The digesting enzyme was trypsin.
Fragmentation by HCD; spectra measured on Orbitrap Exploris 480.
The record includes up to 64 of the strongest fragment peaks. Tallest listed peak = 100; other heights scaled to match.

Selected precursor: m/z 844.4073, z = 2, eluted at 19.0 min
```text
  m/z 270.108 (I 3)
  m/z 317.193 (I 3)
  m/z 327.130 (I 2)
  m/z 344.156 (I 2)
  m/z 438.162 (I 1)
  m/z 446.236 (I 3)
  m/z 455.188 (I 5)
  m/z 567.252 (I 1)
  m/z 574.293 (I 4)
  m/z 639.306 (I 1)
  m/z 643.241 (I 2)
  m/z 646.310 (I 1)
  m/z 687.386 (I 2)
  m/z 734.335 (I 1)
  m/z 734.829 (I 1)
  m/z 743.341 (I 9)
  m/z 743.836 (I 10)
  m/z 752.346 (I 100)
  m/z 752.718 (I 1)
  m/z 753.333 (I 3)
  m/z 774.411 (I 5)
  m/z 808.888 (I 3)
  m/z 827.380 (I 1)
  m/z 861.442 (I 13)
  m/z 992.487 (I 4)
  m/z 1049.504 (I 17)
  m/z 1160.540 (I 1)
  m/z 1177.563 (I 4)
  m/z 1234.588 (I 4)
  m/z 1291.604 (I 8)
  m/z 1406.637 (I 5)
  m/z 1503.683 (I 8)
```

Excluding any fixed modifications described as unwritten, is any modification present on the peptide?
No, none to report.

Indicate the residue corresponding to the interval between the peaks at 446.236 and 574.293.
Measured gap 128.057 versus residue mass 128.059: a match to glutamine (Q).

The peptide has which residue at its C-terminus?
R (arginine).

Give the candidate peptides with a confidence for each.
{"ALPDGGQGMSSLQEAAR": "very high"}

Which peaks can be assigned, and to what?
752.346: y15++; 1049.504: y10; 861.442: y8; 743.836: y15-NH3++; 743.341: y15-H2O++; 1503.683: y15; 1291.604: y13; 1406.637: y14; 774.411: y7; 455.188: int PDGGQ; 1177.563: y11; 1234.588: y12; 992.487: y9; 574.293: y5; 446.236: y4; 317.193: y3; 270.108: int PDG; 808.888: y16++; 327.130: int PDGG; 1160.540: y11-NH3; 639.306: b7; 646.310: y13++

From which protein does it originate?
O-antigen biosynthesis protein RfbC (rfbC, Q50864), residues 63 to 79 (other genes whose proteins hold it: 1).

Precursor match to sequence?
Using the theoretical m/z of 844.4070, one obtains an error of +0.3 ppm.

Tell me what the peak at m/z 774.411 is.
m/z 774.411 is assigned as y7, that is, the last 7 residues (SLQEAAR), charge 1+.